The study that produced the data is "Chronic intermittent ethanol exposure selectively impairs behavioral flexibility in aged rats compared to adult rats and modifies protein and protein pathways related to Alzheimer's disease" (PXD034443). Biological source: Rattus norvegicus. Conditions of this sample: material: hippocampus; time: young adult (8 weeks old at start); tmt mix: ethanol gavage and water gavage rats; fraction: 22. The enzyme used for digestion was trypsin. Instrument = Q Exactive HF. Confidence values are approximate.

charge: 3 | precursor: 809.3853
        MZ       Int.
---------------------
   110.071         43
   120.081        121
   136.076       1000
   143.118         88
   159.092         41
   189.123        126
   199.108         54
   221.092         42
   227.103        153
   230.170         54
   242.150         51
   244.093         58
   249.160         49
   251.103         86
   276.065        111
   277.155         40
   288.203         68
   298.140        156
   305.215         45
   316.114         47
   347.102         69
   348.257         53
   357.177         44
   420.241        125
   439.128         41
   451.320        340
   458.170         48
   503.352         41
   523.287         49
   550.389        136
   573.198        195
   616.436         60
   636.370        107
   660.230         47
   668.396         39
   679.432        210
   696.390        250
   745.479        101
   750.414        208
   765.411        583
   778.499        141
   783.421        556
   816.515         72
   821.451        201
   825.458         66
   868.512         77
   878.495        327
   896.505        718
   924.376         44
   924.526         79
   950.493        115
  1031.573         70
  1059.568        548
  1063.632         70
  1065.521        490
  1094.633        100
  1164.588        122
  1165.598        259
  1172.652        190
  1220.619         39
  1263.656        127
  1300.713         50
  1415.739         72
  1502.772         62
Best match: [TMTpro]-DYLSLYLQDSPEAC[Carbamidomethyl]DYGL, 99%
Mods: a TMTpro tag on the N-terminus and carbamidomethylation on C14; Molecular formula: C102[13C]7H161N21[15N]2O37S; Monoisotopic mass: 2425.1320 Da; Explained intensity: 61%; Bond coverage: 10 of 17; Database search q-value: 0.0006; Source protein: Glutathione S-transferase omega-1 (Gsto1, Q9Z339); Location: 224-241; Organism: Rattus norvegicus; Measured neutral mass: 2425.134 Da; Order not shown by the fragments: Y2-L3, P11-Y16, G17-L18
Fragment annotation: 136.076 Y immonium; 189.123 y(2); 199.108 internal PE-28; 221.092 internal YG; 227.103 internal PE; 242.150 internal LQ; 244.093 internal QD; 249.160 internal YL-28; 276.065 internal C[Carbamidomethyl]D; 277.155 internal YL; 298.140 internal PEA; 305.215 cleaved tag; 347.102 internal AC[Carbamidomethyl]D; 357.177 internal LQD; 420.241 b(1); 439.128 internal C[Carbamidomethyl]DY; 458.170 internal PEAC[Carbamidomethyl]; 573.198 internal PEAC[Carbamidomethyl]D; 668.396 a(3); 696.390 b(3); 765.411 b(4)-18; 783.421 b(4); 868.512 a(5); 878.495 b(5)-18; 896.505 b(5); 924.376 y(8); 1031.573 a(6); 1059.568 b(6); 1172.652 b(7); 1300.713 b(8); 1415.739 b(9); 1502.772 b(10)